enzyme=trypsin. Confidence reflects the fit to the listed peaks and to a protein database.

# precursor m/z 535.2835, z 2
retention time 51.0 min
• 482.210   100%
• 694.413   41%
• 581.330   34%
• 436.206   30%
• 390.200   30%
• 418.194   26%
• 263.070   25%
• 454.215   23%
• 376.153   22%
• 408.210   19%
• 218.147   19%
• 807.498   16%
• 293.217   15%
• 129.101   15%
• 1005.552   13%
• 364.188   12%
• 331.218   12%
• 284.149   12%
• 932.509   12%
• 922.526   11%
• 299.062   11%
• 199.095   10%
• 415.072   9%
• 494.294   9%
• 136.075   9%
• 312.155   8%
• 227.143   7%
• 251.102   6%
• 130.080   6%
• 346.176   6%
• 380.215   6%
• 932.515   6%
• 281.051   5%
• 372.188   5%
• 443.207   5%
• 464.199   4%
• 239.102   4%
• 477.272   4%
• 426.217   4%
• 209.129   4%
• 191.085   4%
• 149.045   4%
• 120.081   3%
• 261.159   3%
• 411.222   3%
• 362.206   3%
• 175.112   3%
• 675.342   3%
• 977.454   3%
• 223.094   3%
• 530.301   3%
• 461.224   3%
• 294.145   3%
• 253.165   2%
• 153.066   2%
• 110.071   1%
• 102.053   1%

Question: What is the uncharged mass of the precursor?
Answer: 1068.552 Da, obtained as 2 × (m/z − 1.00728).

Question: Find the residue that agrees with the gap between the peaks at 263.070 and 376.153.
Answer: Taking the difference yields 113.083, in agreement with leucine or isoleucine (L/I), residue mass 113.084.

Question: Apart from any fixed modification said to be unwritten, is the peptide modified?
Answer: Yes. What should be reported: oxidation on M1.

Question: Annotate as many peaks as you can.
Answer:
mz,ion
218.147,y2
494.294,y4
581.330,y5
694.413,y6
807.498,y7
922.526,y8
263.070,b2
376.153,b3
129.101,y1-H2O
477.272,y4-NH3
312.155,b3-CH4SO
346.176,int. LSY-H2O
364.188,int. LSY
136.075,Imm-Y

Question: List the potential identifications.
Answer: M(+15.99)DLLSYLAK
Posterior probability: 0.99

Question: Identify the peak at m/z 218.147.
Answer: m/z 218.147 is assigned as y2, that is, the last 2 residues (AK), charge 1+.

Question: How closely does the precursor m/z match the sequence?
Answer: The expected m/z is 535.2835, making the error -0.1 ppm.

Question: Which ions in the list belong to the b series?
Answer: b2 and b3.